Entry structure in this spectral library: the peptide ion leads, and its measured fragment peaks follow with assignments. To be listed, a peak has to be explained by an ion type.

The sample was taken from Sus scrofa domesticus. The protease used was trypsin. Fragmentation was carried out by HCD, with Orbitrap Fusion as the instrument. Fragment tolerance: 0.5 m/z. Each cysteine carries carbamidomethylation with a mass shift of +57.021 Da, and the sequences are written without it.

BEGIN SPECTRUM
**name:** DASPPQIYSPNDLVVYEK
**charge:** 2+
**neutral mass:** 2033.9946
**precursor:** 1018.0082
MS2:
276.35	15 [y(2)]
439.33	36 [y(3)]
538.48	30 [y(4)]
596.59	8 [b(6)]
637.64	7 [y(5)]
691.52	8 [b(7)-H2O]
709.62	13 [b(7)]
750.70	11 [y(6)]
854.49	10 [b(8)-H2O]
881.95	100 [y(15)²⁺]
1076.84	34 [y(9)]
1077.81	12 [y(9) iso1]
1163.92	18 [y(10)]
1164.78	13 [y(10) iso1]
1327.04	22 [y(11)]
1328.08	14 [y(11) iso1]
END SPECTRUM
ID confidence: 0.99